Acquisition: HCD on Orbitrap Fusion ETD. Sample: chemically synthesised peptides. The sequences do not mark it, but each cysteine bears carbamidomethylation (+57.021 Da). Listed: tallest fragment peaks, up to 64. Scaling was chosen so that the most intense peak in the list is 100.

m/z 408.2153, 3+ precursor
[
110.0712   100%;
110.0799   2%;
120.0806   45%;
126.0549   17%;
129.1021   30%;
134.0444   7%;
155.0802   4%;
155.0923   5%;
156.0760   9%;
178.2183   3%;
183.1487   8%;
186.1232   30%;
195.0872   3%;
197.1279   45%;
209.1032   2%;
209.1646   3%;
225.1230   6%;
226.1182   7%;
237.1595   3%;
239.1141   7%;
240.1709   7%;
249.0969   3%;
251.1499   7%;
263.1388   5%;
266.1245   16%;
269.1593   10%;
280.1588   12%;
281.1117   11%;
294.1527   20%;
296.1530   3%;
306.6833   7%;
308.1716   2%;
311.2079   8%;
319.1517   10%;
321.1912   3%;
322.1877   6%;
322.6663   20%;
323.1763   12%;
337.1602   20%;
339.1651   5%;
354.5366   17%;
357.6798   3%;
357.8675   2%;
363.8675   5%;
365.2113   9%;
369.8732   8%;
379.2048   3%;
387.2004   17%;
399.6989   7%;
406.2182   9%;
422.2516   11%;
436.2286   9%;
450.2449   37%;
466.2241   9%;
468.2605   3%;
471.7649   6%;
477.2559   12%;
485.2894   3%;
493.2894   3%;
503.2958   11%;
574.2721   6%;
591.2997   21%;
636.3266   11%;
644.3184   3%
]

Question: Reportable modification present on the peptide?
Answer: Nope.

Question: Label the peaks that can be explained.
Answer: 110.0712 [H immonium] | 120.0806 [F immonium] | 134.0444 [y1] | 186.1232 [int. GK] | 195.0872 [int. HG] | 249.0969 [b2-NH3] | 251.1499 [int. IH] | 266.1245 [b2] | 281.1117 [y2] | 294.1527 [b5^2+] | 308.1716 [int. IHG] | 319.1517 [b3-H2O] | 322.1877 [int. AIH] | 322.6663 [b6^2+] | 337.1602 [b3] | 379.2048 [b7^2+] | 387.2004 [y7^2+] | 422.2516 [a4] | 450.2449 [b4] | 466.2241 [y4] | 471.7649 [b9^2+] | 636.3266 [y6] | 644.3184 [b6]

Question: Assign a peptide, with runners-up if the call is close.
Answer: HQAIHGIGKFD, very high

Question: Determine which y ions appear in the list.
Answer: y1, y2, y4, y6 and y7.

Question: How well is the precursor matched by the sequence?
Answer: Since the calculated m/z is 408.2158, the error works out to -1.1 ppm.

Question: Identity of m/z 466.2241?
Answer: m/z 466.2241 is y4: the last 4 residues (GKFD), charge 1+.